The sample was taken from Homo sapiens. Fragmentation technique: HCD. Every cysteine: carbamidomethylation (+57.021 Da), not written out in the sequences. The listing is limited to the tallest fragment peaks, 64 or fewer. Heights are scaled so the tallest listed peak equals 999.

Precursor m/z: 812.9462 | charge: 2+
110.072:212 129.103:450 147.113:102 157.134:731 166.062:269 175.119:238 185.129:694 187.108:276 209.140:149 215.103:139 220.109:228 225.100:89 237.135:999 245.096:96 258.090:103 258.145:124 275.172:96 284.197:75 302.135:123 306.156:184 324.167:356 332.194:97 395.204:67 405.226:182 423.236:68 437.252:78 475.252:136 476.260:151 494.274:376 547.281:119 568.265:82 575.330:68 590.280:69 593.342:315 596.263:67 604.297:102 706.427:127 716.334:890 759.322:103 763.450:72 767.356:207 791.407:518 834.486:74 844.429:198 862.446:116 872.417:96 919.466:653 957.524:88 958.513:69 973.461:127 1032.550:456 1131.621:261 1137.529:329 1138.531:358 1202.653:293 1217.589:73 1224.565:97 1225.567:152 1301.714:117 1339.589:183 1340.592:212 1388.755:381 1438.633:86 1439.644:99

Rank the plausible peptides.
VHSVAVIGAPFSQGQK (secure, 99%)

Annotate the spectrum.
147.113 -> y1 | 275.172 -> y2 | 332.194 -> y3 | 547.281 -> y5 | 791.407 -> y7 | 862.446 -> y8 | 919.466 -> y9 | 1032.550 -> y10 | 1131.621 -> y11 | 1202.653 -> y12 | 1301.714 -> y13 | 1388.755 -> y14 | 237.135 -> b2 | 324.167 -> b3 | 423.236 -> b4 | 494.274 -> b5 | 593.342 -> b6 | 706.427 -> b7 | 763.450 -> b8 | 834.486 -> b9 | 129.103 -> y1-H2O | 258.145 -> y2-NH3 | 844.429 -> y8-H2O | 306.156 -> b3-H2O | 405.226 -> b4-H2O | 476.260 -> b5-H2O | 575.330 -> b6-H2O | 209.140 -> a2 | 187.108 -> internal-SV | 225.100 -> internal-HS | 284.197 -> internal-AVI | 395.204 -> internal-HSVA | 110.072 -> immonium H

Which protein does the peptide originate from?
Arginase-2, mitochondrial (ARG2, P78540), residues 23 to 38.

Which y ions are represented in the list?
y1, y2, y3, y5, y7, y8, y9, y10, y11, y12, y13 and y14.

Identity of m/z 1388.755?
At m/z 1388.755 the ion is y14, which denotes the last 14 residues (SVAVIGAPFSQGQK), charge 1+.

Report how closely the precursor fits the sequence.
Computed m/z 812.9439, giving +2.8 ppm error.